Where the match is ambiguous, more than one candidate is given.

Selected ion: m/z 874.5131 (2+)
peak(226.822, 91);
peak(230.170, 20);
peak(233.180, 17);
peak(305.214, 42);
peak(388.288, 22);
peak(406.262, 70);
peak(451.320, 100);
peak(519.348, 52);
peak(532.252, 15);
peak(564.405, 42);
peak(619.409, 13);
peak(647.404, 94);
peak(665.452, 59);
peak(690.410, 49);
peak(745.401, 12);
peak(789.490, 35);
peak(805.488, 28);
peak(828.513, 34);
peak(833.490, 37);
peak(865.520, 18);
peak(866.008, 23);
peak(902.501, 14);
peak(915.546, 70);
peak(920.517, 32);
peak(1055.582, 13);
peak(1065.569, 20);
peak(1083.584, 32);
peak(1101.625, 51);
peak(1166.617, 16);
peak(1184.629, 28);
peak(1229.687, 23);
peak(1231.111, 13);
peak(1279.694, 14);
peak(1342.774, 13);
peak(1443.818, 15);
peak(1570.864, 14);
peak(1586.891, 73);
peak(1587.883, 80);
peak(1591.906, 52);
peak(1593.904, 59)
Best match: [TMTpro]-TLQWSYTLK[TMTpro]
Est. probability: 99%
PTMs: a TMTpro tag on the N-terminus and a TMTpro tag on K9
Theoretical neutral mass: 1747.0166 Da
Precursor error: -2.8 ppm
Matched intensity: 62%
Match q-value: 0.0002
Species: Bdellovibrio bacteriovorus
Observed mass: 1747.012 Da
Matched peaks: cleaved tag (305.214), b1 (406.262), y1 (451.320), b2 (519.348), y2 (564.405), a3 (619.409), b3 (647.404), y3 (665.452), a4 (805.488), y4 (828.513), b4 (833.490), precursor-H2O²⁺ (865.520), precursor-NH3²⁺ (866.008), b5-H2O (902.501), y5 (915.546), b5 (920.517), a6 (1055.582), b6-H2O (1065.569), b6 (1083.584), y6 (1101.625), b7-H2O (1166.617), b7 (1184.629), y7 (1229.687), b8-H2O (1279.694), y8 (1342.774)

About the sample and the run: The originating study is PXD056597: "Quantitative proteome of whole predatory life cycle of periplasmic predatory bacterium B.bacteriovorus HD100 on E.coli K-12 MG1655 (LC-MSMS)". organism=Bdellovibrio bacteriovorus HD100. Sample details: strain: HD100 and K-12 MG1655; material: cell pellet; genotype: wild type; medium: Ca/HEPES buffer. The protein sample was treated with trypsin for digestion. Instrument for these spectra: Orbitrap Fusion Lumos.